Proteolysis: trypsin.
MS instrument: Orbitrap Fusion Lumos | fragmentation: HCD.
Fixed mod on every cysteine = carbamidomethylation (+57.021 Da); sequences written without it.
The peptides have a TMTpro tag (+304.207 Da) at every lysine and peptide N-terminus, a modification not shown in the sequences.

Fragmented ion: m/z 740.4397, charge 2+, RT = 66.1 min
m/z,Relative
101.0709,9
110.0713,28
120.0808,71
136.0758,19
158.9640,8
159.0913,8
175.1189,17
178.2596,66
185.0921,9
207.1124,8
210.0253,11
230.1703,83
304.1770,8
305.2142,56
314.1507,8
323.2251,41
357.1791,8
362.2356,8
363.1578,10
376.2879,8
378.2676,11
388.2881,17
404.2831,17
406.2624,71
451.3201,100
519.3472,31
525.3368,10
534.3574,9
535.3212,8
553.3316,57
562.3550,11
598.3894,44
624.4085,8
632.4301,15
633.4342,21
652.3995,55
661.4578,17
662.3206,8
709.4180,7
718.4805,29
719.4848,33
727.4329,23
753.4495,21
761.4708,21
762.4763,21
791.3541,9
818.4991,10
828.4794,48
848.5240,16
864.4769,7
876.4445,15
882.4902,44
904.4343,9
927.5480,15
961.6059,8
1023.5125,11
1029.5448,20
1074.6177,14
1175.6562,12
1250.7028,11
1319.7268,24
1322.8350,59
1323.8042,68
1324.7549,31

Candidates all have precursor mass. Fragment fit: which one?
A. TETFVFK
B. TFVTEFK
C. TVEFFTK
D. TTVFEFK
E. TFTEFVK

Answer: B, TFVTEFK. Matching b and y ions: 6 for A, 11 for B, 4 for C, 8 for D and 6 for E.

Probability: 99%
Peak annotations: {"451.32": "y1", "598.39": "y2", "727.43": "y3", "828.48": "y4", "927.55": "y5", "1074.62": "y6", "406.26": "b1", "553.33": "b2", "652.40": "b3", "753.45": "b4", "882.49": "b5", "709.42": "y3-H2O", "535.32": "b2-H2O", "864.48": "b5-H2O", "378.27": "a1", "525.34": "a2", "624.41": "a3", "120.08": "F immonium", "305.21": "cleaved tag"}